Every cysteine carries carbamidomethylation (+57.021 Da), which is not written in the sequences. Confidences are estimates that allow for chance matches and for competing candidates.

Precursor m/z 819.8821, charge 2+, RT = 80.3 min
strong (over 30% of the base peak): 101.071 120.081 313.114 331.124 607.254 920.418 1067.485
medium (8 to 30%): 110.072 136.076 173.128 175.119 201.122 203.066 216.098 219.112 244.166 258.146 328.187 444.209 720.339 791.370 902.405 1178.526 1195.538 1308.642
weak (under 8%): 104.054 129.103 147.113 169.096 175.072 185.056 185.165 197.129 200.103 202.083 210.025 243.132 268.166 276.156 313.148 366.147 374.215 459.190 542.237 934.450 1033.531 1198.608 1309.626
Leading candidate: DSQLQFEAISDEEK, probability 99%
Modifications: none
Formula: C69H107N17O29
Precursor mass error: +4.6 ppm
Intensity explained: 75%
Backbone bonds with an ion: 10 of 13
From protein: DNA primase large subunit (PRIM2, P49643)
Position in protein: 146-159
Protein's organism: Homo sapiens
Observed mass: 1637.750 Da
Residues the ladder does not order: D1-S2, S10-E12
Peaks accounted for:
- imm. Q, 101.07
- imm. F, 120.08
- y1-H2O, 129.10
- y1, 147.11
- internal IS-CO, 173.13
- a2, 175.07
- b2-H2O, 185.06
- internal IS, 201.12
- b2, 203.07
- internal SQ, 216.10
- y2-H2O, 258.15
- y2, 276.16
- b3-H2O, 313.11
- b3, 331.12
- b4, 444.21
- y5, 607.25
- y6, 720.34
- y7, 791.37
- b8-NH3, 902.41
- y8, 920.42
- y9, 1067.49
- y10-NH3, 1178.53
- y10, 1195.54
- y11, 1308.64

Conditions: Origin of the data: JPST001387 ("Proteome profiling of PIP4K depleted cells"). The sample analysed here came from Homo sapiens. Experimental condition: strain: U2OS; material: cells. Digestion was done with trypsin. Acquisition was done on Q Exactive.